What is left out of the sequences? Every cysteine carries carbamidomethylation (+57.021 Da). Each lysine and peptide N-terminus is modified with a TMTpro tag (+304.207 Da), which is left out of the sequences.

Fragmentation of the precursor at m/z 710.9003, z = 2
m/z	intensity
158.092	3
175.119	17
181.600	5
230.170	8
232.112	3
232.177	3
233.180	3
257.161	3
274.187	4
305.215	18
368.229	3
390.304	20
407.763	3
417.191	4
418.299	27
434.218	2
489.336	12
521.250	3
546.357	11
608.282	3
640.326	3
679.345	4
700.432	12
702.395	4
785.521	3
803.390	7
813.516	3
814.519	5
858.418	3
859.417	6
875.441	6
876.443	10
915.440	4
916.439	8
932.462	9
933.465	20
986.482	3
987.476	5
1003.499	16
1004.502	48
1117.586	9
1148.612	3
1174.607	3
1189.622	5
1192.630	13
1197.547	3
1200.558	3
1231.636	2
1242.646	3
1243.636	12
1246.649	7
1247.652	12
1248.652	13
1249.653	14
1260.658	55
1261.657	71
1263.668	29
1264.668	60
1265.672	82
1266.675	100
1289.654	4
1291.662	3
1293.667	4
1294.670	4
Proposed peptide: IAGPGLSSCVR
Estimated confidence: 99%
Competing matches: -
Molecular formula: C54[13C]7H106N16[15N]2O18S
Calculated mass: 1419.7829 Da
Mass error: +2.2 ppm
Organism: Mus musculus
Assigned peaks: {"y1-NH3": 158.092, "y1": 175.119, "y2-NH3": 257.161, "y2": 274.187, "intact tag": 305.215, "a1": 390.304, "y3-NH3": 417.191, "b1": 418.299, "y3": 434.218, "b2": 489.336, "y4": 521.250, "b3": 546.357, "y5": 608.282, "b5": 700.432, "a6": 785.521, "b6": 813.516, "y8-NH3": 858.418, "y8": 875.441, "y9-NH3": 915.440, "y9": 932.462, "y10": 1003.499}

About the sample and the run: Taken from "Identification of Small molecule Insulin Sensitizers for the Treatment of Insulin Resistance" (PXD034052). The sample is from Mus musculus. Sample conditions: multiplex: pooled TMTpro-16plex channels of mixed experimental conditions. Peptides were produced with trypsin as the protease. Instrument used: Orbitrap Eclipse. Fragmentation used: HCD.